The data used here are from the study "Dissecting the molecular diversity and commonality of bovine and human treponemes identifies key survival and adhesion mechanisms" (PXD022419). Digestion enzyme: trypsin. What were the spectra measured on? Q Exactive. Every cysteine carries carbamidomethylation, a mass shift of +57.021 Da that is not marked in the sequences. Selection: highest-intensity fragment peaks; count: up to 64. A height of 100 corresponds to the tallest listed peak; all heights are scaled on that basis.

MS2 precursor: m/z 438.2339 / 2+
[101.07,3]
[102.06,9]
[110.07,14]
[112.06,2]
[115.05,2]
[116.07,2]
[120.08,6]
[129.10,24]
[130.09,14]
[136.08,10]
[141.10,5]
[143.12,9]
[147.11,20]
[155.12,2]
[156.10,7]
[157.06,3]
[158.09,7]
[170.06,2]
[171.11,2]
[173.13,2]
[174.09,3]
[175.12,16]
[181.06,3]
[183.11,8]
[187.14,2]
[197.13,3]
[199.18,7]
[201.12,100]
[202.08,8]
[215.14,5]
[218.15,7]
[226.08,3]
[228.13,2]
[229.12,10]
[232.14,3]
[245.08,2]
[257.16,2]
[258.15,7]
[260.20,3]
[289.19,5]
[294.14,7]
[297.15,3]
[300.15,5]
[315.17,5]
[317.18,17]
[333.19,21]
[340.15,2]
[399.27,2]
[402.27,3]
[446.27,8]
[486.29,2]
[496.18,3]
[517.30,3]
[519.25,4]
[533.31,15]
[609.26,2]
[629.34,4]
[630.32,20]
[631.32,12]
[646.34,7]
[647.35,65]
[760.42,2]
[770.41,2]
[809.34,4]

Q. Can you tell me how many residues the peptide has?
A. Peptide length = 8 residues.

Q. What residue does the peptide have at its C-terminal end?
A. Arginine [R].

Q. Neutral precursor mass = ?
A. By the relation M = (m/z − 1.00728) × 2, M is 874.453 Da.

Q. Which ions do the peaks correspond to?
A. 175.12 y_1, 232.14 y_2, 333.19 y_3, 446.27 y_4, 533.31 y_5, 647.35 y_6, 760.42 y_7, 229.12 b_2, 158.09 y_1-NH3, 629.34 y_6-H2O, 630.32 y_6-NH3, 201.12 a_2, 315.17 a_3, 174.09 internal NS-CO, 187.14 internal LT-CO, 197.13 internal LT-H2O, 202.08 internal NS, 215.14 internal LT

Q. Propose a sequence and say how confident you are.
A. DINSLTGR
Confidence in the match: very high, 99%
Next best: none
Looks chimeric with: GGLEDIAAK/2 at m/z 437.24, with 115.05 b_2, 147.11 y_1, 218.15 y_2, 228.13 b_3, 289.19 y_3, 402.27 y_4, 517.30 y_5, 646.34 y_6